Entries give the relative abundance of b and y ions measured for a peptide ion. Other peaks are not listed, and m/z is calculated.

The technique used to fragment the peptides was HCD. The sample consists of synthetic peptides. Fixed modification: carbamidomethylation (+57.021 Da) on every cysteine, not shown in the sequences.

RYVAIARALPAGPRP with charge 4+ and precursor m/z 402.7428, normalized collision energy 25
185.116   0.040 <y3++>, 213.627   0.030 <y4++>, 272.172   0.030 <y2>, 297.672   0.060 <y6++>,
301.184   0.030 <b8+++>, 320.172   0.020 <b2>, 338.878   0.020 <b9+++>, 369.224   0.160 <y3>,
415.753   0.030 <b7++>, 419.240   0.040 <b3>, 426.246   0.330 <y4>, 451.272   0.250 <b8++>,
490.277   0.060 <b4>, 497.283   0.160 <y5>, 503.301   0.070 <y10++>, 507.814   1.000 <b9++>,
559.843   0.040 <y11++>, 591.859   0.050 <b11++>, 594.336   0.030 <y6>, 595.362   0.030 <y12++>,
620.370   0.030 <b12++>

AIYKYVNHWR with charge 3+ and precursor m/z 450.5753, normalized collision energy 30
175.119   0.180 <y1>, 185.128   0.220 <b2>, 249.632   0.130 <y3++>, 306.654   0.020 <y4++>,
356.188   0.040 <y5++>, 361.198   0.260 <y2>, 437.720   0.350 <y6++>, 495.264   0.020 <b8++>,
498.257   0.230 <y3>, 501.767   0.510 <y7++>, 583.299   0.960 <y8++>, 612.300   0.420 <y4>,
639.841   0.090 <y9++>, 711.369   0.410 <y5>, 738.419   0.020 <b6>, 874.432   1.000 <y6>,
1002.527   0.020 <y7>

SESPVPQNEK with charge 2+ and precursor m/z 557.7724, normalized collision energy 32
147.113   0.010 <y1>, 217.082   0.380 <b2>, 304.114   0.120 <b3>, 308.158   0.040 <y5++>,
357.693   0.020 <y6++>, 390.198   0.050 <y3>, 401.167   0.030 <b4>, 406.219   0.110 <y7++>,
449.735   0.140 <y8++>, 500.235   0.030 <b5>, 518.257   0.020 <y4>, 597.288   0.020 <b6>,
615.310   1.000 <y5>, 714.378   0.080 <y6>, 811.431   0.250 <y7>, 898.463   0.170 <y8>

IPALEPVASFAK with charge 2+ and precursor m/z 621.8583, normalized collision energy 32
147.113   0.130 <y1>, 211.144   0.200 <b2>, 218.150   0.110 <y2>, 282.181   0.480 <b3>,
360.208   0.060 <y7++>, 365.218   0.100 <y3>, 395.265   0.060 <b4>, 452.250   0.130 <y4>,
516.790   0.020 <y10++>, 523.287   0.150 <y5>, 524.308   0.120 <b5>, 565.316   0.750 <y11++>,
622.356   0.180 <y6>, 719.409   1.000 <y7>, 791.466   0.010 <b8>, 848.451   0.270 <y8>,
878.498   0.020 <b9>, 961.535   0.310 <y9>, 1032.572   0.350 <y10>, 1129.625   0.110 <y11>

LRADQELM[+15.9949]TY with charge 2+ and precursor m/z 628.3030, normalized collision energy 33
182.081   0.310 <y1>, 270.192   0.040 <b2>, 283.129   0.430 <y2>, 292.661   0.020 <b5++>,
341.230   0.010 <b3>, 357.182   0.110 <b6++>, 413.725   0.080 <b7++>, 430.164   0.070 <y3>,
456.257   0.240 <b4>, 487.242   0.050 <b8++>, 537.766   0.030 <b9++>, 584.315   0.160 <b5>,
713.358   1.000 <b6>, 826.442   0.930 <b7>, 973.477   0.450 <b8>, 1074.525   0.050 <b9>